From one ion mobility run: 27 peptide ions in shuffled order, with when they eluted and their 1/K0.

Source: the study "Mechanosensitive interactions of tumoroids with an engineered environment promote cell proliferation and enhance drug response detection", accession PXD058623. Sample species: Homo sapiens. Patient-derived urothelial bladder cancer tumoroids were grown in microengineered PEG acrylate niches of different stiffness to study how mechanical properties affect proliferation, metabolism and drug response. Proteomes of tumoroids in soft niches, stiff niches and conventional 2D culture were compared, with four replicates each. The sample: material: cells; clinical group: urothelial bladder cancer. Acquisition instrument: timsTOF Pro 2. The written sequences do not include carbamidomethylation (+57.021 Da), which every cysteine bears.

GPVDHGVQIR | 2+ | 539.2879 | 11.1 min | 0.842
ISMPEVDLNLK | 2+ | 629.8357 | 33.3 min | 0.889
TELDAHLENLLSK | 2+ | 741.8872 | 30.6 min | 1.040
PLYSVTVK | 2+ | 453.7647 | 19.5 min | 0.772
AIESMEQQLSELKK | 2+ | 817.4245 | 25.9 min | 1.045
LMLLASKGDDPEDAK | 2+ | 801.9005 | 21.0 min | 1.048
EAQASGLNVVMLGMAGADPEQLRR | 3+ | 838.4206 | 35.7 min | 1.042
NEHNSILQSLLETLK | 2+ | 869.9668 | 41.8 min | 1.101
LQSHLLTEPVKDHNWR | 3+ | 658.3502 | 17.1 min | 0.893
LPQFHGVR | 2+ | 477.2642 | 15.7 min | 0.800
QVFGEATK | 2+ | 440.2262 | 11.2 min | 0.755
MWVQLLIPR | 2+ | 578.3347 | 40.7 min | 0.871
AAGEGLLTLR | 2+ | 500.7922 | 27.3 min | 0.815
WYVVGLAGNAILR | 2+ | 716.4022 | 38.5 min | 0.989
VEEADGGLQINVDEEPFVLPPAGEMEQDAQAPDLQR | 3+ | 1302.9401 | 39.7 min | 1.144
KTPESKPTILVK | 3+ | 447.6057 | 10.6 min | 0.774
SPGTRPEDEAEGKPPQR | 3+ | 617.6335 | 6.7 min | 0.841
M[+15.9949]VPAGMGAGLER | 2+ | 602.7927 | 17.9 min | 0.861
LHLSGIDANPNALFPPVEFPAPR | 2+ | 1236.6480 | 38.7 min | 1.234
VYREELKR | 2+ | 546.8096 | 6.8 min | 0.840
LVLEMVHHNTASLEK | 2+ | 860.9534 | 20.1 min | 1.080
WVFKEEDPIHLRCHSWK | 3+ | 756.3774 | 30.2 min | 0.926
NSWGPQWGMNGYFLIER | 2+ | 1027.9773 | 40.7 min | 1.132
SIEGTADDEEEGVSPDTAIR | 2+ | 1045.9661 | 20.6 min | 1.131
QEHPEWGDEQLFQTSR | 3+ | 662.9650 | 26.6 min | 0.815
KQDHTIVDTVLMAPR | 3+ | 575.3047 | 26.9 min | 0.841
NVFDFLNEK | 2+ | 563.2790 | 36.1 min | 0.851